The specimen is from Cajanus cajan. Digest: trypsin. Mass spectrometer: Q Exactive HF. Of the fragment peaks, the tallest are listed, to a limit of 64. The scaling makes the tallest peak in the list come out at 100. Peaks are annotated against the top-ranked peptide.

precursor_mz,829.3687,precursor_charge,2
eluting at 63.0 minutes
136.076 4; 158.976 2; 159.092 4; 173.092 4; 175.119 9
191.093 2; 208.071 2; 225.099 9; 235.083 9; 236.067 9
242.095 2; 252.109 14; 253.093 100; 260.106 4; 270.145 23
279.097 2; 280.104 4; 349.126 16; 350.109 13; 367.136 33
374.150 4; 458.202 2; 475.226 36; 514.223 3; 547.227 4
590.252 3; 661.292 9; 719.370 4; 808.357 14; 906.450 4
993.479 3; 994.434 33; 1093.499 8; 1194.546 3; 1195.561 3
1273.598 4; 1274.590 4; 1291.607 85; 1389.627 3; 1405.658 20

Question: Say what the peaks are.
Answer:
159.09  immonium W
175.12  y1
225.10  a2
235.08  b2-H2O
252.11  internal HN
253.09  b2
349.13  b3-H2O
350.11  b3-NH3
367.14  b3
458.20  y4-NH3
475.23  y4
547.23  b5-H2O
590.25  y5
661.29  y6
808.36  y7
994.43  y8
1093.50  y9
1194.55  y10
1273.60  y11-H2O
1274.59  y11-NH3
1291.61  y11
1405.66  y12

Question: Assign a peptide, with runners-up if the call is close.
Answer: DHNPTVWFADNGER (very high, 99%)

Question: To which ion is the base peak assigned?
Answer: m/z 253.093: b2, the first 2 residues (DH), charge 1+.

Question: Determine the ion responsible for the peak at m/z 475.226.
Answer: m/z 475.226 is y4: the last 4 residues (NGER), charge 1+.

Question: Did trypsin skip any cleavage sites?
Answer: None present.